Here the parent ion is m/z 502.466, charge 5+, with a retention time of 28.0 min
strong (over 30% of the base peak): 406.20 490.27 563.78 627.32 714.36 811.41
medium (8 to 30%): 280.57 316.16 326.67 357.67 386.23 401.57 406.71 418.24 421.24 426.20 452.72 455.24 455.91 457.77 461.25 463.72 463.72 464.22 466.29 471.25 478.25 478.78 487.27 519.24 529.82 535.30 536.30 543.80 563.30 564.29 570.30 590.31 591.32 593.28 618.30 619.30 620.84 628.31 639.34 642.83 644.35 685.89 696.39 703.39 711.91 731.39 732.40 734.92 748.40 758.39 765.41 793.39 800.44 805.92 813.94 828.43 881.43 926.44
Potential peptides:
1. APSGRMSVLKNLQSLDPSHRISD (probable, 90%)
PTMs: none
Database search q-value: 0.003
Taxon: Mus musculus
Residues the ladder does not order: A1-Q13, S14-L15, R20-D23
Marked peaks: y7 = 811.41, y6 = 714.36, y5 = 627.32, y4 = 490.27, y7²⁺ = 406.20, y10²⁺ = 563.78, y8 = 926.44, internal-PSHR = 478.25, y11-NH3²⁺ = 619.30, y7-H2O = 793.39, y6²⁺ = 357.67, y8²⁺ = 463.72, y3-H2O = 316.16

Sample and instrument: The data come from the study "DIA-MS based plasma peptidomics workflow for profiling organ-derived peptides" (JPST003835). Sampled organism(s): Mus musculus. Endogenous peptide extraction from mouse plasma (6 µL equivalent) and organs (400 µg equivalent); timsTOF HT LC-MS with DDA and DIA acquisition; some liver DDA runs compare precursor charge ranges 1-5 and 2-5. No protease was added before measurement. Instrument for these spectra: timsTOF HT.